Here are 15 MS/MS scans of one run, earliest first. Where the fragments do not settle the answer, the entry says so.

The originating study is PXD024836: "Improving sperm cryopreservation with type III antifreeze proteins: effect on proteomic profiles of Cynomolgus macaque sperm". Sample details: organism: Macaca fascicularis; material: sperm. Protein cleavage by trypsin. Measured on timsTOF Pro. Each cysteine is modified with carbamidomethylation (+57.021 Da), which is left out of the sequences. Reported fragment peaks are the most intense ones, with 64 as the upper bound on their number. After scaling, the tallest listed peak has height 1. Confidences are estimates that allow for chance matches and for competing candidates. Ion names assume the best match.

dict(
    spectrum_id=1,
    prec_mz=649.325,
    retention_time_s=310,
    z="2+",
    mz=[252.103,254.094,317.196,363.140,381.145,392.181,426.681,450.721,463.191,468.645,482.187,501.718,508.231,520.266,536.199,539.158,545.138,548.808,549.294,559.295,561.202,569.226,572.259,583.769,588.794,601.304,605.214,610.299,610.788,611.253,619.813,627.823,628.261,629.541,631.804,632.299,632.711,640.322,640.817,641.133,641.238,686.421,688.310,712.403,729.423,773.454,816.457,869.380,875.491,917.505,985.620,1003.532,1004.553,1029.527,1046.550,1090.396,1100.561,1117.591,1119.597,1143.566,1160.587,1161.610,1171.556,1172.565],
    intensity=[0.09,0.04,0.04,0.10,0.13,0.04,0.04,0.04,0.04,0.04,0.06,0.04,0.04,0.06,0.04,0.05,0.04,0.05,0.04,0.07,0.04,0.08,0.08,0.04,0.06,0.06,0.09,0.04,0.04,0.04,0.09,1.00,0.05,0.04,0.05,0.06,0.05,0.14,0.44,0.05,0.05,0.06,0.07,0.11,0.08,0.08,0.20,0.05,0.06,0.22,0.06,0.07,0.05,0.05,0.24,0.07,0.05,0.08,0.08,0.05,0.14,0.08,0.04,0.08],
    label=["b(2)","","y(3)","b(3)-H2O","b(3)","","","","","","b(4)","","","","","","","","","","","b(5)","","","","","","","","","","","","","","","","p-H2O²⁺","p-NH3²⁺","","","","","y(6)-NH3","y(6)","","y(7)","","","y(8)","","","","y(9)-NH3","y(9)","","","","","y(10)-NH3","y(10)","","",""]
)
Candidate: HNETSQK[+43.0058]IAAR
Estimated probability: 85%
Other possibilities: n/a
Monoisotopic mass: 1296.6535 Da | Cleavages seen: 6 of 10 | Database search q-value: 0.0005 | Neutral mass: 1296.635 Da

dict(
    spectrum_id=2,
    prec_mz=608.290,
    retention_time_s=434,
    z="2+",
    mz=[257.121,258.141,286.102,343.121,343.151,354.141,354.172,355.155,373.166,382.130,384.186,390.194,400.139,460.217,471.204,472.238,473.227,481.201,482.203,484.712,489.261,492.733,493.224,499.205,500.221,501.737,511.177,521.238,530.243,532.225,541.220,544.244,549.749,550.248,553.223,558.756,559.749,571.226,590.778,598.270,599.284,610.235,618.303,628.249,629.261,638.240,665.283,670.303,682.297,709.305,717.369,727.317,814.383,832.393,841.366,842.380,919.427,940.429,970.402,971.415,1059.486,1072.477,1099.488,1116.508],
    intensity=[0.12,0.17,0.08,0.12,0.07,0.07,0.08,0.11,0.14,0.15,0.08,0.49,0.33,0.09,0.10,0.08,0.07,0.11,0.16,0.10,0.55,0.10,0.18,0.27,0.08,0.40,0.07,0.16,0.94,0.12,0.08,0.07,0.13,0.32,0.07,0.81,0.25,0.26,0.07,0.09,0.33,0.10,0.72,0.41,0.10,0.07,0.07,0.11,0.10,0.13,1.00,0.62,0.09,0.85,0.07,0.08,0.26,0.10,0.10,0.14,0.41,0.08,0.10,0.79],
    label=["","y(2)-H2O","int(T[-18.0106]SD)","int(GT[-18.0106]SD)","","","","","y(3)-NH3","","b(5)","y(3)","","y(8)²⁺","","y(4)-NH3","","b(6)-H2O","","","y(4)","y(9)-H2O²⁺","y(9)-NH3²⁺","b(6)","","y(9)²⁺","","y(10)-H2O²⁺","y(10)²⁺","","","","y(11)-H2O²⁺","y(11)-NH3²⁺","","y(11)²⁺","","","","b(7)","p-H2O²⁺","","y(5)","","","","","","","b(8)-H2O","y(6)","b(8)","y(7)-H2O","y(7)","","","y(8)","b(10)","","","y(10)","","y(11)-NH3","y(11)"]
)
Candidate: VGGT[-18.0106]SDVEVNEK
Estimated probability: 90%
Other possibilities: n/a
Monoisotopic mass: 1214.5779 Da | Cleavages seen: 10 of 11 | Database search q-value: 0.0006 | Neutral mass: 1214.565 Da

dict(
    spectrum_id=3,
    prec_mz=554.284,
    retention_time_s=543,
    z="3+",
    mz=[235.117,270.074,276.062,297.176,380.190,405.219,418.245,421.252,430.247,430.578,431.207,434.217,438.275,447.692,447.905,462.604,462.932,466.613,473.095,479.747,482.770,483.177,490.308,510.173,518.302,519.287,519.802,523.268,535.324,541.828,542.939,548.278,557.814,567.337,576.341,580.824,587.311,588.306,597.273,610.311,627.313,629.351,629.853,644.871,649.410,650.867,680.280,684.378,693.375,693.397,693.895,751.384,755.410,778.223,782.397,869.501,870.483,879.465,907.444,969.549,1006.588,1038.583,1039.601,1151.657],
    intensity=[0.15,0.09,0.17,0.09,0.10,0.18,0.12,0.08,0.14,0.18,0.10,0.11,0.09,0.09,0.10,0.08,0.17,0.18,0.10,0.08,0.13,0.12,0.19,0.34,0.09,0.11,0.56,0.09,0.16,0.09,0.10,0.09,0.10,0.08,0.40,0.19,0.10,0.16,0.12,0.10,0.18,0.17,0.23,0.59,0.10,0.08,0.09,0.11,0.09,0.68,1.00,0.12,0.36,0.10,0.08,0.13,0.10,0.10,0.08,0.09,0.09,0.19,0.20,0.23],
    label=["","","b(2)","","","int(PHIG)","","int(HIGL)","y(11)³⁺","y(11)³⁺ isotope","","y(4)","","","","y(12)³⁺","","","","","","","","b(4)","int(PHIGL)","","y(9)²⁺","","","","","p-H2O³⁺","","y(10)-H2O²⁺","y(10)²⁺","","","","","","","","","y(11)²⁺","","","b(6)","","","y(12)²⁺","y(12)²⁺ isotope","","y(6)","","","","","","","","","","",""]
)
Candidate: CDPHIGLLHR[+28.0313]GTEK
Estimated probability: 80%
Other possibilities: n/a
Neutral mass: 1659.830 Da

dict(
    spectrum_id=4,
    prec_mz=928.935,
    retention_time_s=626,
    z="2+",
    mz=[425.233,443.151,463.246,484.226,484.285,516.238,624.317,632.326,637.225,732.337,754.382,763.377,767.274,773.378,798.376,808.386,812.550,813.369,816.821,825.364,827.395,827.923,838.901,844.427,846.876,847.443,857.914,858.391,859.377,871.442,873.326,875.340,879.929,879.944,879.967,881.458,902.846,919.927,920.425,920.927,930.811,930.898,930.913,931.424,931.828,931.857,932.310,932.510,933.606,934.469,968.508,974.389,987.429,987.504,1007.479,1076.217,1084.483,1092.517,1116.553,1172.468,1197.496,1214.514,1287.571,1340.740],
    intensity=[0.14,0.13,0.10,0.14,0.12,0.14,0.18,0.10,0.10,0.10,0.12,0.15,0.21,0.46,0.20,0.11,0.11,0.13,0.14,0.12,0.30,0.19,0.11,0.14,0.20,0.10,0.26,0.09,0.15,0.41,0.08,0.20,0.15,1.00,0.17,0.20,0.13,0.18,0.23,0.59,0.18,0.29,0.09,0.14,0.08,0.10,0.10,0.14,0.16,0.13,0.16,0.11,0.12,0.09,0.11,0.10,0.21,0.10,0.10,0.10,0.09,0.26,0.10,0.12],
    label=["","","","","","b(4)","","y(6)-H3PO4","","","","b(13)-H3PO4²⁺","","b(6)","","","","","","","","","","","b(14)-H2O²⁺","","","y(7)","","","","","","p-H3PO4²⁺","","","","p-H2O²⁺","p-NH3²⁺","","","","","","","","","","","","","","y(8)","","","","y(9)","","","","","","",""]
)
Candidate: LECLKEPEKTS[+79.9663]VESK
Estimated probability: 20%
Other possibilities: LECLKEPEKT[+79.9663]SVESK (15%); LECLKEPEKTSVES[+79.9663]K (10%)
The doubt is over which residue is modified.
Neutral mass: 1855.855 Da

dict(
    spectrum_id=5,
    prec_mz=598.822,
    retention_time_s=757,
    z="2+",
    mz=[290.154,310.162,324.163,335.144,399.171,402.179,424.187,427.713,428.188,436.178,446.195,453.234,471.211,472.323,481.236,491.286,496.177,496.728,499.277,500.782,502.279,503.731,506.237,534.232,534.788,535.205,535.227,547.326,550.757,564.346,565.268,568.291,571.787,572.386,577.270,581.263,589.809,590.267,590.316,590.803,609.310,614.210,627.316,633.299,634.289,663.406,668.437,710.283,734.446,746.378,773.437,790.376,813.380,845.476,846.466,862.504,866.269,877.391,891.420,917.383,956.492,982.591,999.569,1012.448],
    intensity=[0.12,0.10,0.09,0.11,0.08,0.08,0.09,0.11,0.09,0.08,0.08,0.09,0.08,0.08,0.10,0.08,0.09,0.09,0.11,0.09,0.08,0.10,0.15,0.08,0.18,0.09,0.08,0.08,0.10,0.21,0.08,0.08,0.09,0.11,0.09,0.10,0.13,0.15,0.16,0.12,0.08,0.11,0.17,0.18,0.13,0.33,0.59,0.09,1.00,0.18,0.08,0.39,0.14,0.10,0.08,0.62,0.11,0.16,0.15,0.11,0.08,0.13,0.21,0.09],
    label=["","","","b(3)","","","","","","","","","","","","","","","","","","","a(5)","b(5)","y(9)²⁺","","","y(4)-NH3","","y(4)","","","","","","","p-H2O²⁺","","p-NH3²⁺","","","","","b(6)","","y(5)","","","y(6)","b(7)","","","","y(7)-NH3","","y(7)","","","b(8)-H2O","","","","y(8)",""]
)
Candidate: QS[-18.0106]HQAVLYLR
Estimated probability: 90%
Other possibilities: n/a
Monoisotopic mass: 1195.6462 Da | Cleavages seen: 7 of 9 | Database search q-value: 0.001 | Neutral mass: 1195.629 Da

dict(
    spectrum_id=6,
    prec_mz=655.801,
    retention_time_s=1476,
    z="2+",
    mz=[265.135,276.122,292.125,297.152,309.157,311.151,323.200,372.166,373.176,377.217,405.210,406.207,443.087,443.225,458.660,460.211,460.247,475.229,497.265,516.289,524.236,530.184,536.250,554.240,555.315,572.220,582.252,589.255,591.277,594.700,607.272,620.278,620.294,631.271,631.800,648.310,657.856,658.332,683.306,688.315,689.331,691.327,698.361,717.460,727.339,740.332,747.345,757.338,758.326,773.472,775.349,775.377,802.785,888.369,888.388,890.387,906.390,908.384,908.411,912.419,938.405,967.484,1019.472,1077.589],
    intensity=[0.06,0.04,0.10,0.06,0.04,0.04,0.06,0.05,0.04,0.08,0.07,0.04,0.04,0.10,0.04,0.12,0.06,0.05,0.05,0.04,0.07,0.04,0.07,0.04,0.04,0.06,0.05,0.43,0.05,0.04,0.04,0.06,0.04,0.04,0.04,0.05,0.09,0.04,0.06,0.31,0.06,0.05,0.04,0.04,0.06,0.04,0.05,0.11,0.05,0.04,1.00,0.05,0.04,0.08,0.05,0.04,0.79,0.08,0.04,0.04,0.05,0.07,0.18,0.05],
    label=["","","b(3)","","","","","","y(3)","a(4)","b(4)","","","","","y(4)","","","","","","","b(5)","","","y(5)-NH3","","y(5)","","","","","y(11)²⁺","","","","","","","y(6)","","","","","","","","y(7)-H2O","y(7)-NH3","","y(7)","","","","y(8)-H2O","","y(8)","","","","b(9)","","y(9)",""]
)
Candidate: AGYLMSVESS[-18.0106]ER
Estimated probability: 45%
Other possibilities: AGYLMSVESSE[-18.0106]R (35%); AGYLMSVES[-18.0106]SER (10%)
The doubt is over which residue is modified.
Neutral mass: 1309.587 Da

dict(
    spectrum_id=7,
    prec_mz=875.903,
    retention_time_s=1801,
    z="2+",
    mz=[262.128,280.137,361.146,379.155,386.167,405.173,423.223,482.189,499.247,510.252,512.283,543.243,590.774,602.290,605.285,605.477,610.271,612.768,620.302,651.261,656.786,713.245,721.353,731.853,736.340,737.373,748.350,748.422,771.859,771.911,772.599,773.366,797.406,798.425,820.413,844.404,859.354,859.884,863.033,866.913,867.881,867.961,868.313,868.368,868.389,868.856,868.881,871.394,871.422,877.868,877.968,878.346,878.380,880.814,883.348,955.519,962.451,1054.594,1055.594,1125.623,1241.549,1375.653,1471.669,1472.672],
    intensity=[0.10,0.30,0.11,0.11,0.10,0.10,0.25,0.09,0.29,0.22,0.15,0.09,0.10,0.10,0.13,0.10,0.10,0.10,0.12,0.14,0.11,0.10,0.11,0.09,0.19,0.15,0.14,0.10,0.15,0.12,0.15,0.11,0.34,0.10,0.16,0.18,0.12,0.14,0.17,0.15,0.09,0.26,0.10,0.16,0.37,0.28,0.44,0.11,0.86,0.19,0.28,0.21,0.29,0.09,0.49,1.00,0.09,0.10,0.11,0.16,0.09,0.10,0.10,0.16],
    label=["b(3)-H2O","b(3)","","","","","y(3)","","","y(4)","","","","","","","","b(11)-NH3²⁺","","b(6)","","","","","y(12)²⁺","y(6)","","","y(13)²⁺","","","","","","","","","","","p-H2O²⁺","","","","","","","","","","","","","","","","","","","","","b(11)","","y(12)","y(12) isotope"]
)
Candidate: HAAPCNSIYNISFEK
Estimated probability: 80%
Other possibilities: n/a
Neutral mass: 1749.791 Da

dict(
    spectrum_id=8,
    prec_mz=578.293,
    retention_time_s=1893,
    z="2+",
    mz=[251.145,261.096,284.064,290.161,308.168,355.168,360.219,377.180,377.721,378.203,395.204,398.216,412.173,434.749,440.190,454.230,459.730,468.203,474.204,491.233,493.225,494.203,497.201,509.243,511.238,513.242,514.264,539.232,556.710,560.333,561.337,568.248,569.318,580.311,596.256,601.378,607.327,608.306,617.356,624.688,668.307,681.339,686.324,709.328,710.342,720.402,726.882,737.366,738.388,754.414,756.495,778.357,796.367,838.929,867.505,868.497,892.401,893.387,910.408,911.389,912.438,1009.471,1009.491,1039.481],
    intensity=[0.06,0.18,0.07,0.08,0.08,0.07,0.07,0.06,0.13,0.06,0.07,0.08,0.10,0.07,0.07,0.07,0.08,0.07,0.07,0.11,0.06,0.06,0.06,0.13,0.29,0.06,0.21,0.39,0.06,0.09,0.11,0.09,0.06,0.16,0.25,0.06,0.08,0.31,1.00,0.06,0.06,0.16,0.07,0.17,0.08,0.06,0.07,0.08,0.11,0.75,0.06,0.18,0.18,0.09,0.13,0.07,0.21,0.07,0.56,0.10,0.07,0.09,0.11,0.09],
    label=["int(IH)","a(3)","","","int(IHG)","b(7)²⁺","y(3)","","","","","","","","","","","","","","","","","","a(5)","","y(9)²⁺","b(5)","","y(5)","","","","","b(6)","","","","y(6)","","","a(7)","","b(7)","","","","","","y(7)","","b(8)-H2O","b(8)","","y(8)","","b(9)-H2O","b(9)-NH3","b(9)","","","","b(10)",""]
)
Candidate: AGCIHGLSNVK
Estimated probability: 99%
Other possibilities: n/a
Monoisotopic mass: 1154.5866 Da | Cleavages seen: 9 of 10 | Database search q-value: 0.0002 | Neutral mass: 1154.571 Da

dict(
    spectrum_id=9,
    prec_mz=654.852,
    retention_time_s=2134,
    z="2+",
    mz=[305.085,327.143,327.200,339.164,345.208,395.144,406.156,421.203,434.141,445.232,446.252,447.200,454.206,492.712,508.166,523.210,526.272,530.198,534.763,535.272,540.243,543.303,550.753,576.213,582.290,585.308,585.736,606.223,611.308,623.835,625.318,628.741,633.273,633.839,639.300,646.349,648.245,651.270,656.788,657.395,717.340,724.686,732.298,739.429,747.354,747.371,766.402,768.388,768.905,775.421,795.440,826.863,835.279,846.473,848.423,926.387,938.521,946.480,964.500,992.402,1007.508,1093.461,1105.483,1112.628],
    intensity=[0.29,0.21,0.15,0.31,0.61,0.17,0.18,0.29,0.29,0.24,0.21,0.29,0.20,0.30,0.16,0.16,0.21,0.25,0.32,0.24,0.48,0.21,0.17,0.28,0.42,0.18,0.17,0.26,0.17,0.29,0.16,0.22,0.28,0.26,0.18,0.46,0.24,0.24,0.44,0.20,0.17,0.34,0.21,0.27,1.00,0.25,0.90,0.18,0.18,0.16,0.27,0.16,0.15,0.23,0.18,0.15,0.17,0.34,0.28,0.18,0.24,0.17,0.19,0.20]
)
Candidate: none found
Neutral mass: 1307.689 Da

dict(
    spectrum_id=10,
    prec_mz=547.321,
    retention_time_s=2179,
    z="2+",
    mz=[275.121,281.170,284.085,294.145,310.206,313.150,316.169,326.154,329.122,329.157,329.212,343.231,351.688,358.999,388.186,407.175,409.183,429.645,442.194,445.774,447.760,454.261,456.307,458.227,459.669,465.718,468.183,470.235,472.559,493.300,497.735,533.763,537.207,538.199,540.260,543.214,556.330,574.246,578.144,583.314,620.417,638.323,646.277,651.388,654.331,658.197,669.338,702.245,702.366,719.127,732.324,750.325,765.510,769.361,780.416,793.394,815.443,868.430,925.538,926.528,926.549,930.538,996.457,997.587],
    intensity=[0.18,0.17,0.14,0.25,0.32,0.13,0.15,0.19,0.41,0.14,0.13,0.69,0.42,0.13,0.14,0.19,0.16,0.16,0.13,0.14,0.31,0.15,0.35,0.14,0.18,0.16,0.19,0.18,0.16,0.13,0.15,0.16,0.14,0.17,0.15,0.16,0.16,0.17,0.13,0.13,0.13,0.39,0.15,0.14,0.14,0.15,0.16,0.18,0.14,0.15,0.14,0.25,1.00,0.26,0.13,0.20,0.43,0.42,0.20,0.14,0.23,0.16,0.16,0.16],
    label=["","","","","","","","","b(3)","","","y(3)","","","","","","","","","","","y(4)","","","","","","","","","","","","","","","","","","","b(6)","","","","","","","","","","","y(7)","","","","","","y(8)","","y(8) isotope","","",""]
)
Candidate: PACPLVLPVK
Estimated probability: 65%
Other possibilities: n/a
Neutral mass: 1092.627 Da

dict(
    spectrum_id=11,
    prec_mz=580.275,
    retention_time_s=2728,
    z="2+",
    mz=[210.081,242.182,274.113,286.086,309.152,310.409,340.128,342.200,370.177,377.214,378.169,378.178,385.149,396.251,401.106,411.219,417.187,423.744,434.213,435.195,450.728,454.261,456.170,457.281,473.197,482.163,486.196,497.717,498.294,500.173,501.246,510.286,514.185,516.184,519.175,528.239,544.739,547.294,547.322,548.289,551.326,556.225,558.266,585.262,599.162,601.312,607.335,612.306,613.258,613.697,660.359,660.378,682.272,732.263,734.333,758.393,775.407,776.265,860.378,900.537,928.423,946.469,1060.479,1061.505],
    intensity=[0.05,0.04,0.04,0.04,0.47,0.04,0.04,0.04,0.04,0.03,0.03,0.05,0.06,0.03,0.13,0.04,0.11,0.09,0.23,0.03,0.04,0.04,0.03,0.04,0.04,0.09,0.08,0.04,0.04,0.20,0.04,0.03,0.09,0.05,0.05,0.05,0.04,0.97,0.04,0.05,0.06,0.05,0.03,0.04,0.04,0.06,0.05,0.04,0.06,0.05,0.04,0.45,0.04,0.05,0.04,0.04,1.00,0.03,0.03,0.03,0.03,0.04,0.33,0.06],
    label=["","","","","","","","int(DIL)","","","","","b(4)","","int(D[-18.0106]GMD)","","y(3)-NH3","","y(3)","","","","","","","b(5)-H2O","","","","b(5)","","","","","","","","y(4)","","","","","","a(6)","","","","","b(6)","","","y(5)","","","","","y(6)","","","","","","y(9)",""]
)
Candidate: VD[-18.0106]GMDILCVR
Estimated probability: 70%
Other possibilities: n/a
Neutral mass: 1158.535 Da

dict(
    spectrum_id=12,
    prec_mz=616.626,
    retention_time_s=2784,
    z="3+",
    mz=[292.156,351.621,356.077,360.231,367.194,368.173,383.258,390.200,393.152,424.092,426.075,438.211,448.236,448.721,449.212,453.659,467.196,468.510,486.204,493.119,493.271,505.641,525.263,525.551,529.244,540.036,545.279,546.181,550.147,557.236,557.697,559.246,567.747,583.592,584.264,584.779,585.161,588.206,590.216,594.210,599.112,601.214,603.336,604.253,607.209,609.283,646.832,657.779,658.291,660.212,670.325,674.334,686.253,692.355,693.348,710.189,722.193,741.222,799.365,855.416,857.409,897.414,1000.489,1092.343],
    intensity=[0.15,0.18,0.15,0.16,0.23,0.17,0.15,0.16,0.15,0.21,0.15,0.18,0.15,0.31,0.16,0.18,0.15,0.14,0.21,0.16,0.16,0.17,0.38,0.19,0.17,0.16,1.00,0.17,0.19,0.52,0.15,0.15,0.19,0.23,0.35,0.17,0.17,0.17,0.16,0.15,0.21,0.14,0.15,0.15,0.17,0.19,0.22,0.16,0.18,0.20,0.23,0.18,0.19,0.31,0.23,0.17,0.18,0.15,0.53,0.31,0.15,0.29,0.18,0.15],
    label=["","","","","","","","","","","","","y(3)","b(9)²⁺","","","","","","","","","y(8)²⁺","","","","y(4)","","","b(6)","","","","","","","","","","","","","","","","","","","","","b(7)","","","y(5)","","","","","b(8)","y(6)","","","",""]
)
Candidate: AGAGHYIEPPYFPLCR
Estimated probability: 99%
Other possibilities: n/a
Monoisotopic mass: 1846.8825 Da | Cleavages seen: 8 of 15 | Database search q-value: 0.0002 | Neutral mass: 1846.856 Da

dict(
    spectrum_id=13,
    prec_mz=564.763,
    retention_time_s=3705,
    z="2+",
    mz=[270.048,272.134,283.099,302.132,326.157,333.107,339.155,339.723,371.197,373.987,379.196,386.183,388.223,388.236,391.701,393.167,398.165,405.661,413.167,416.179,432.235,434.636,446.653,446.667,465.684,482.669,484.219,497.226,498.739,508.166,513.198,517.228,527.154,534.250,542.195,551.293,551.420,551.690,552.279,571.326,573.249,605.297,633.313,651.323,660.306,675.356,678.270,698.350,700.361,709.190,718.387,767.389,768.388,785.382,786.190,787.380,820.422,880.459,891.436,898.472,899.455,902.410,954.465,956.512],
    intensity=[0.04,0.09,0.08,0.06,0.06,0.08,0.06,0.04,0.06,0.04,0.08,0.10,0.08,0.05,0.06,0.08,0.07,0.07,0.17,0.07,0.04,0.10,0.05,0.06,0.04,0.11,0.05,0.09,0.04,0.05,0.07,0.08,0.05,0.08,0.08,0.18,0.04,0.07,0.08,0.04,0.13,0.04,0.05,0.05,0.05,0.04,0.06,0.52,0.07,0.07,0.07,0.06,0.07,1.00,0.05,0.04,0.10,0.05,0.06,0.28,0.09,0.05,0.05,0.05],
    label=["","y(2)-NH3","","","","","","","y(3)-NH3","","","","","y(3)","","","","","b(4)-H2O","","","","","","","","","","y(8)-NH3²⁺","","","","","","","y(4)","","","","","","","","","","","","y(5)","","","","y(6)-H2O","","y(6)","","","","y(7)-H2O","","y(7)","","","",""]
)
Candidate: DDLSFYVNR
Estimated probability: 99%
Other possibilities: n/a
Monoisotopic mass: 1127.5247 Da | Cleavages seen: 5 of 8 | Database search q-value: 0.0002 | Neutral mass: 1127.511 Da

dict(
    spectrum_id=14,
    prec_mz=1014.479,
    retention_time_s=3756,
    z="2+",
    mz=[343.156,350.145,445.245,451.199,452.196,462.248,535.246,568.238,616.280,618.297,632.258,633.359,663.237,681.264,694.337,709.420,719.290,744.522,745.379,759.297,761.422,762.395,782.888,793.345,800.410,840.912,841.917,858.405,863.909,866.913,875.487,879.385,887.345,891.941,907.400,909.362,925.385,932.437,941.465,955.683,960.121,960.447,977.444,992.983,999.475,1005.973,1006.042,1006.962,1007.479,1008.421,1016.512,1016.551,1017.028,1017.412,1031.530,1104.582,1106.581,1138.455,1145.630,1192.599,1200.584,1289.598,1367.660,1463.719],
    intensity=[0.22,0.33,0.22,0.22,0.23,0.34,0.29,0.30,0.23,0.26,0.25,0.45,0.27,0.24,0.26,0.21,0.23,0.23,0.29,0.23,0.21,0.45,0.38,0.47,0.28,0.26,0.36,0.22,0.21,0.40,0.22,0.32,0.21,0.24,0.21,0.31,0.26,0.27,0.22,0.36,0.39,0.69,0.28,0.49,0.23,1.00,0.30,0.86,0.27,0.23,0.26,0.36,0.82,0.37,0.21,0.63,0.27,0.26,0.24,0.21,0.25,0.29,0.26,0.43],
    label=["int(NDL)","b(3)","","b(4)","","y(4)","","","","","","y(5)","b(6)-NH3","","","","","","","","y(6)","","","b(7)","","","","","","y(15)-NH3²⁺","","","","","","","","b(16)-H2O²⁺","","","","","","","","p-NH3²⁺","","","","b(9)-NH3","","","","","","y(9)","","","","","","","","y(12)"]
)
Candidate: FMATNDLMTELQK[+43.0058]DSIK
Estimated probability: 35%
Other possibilities: n/a
Neutral mass: 2026.943 Da

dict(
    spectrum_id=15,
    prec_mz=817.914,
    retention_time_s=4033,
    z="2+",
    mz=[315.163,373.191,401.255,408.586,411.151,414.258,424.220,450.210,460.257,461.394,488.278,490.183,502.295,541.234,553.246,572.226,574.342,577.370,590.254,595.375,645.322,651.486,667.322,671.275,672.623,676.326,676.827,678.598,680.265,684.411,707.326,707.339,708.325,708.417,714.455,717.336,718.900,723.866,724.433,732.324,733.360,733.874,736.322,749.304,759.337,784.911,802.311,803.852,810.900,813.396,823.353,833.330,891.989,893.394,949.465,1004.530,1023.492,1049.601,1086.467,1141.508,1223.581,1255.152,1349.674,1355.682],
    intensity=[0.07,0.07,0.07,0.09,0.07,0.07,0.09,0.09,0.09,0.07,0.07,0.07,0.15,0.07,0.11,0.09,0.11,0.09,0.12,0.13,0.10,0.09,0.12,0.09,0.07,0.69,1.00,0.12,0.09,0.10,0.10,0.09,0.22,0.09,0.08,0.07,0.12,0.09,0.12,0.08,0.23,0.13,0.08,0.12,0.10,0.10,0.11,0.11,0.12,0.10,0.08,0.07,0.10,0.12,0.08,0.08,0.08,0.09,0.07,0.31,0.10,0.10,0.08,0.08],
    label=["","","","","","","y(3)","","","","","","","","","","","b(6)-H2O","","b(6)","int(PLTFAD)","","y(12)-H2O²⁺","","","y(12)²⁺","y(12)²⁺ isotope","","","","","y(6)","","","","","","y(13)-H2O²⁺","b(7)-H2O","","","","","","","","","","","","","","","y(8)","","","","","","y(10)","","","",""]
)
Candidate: GLLPLTFADPADYNK
Estimated probability: 85%
Other possibilities: n/a
Monoisotopic mass: 1633.8352 Da | Cleavages seen: 6 of 14 | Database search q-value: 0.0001 | Neutral mass: 1633.813 Da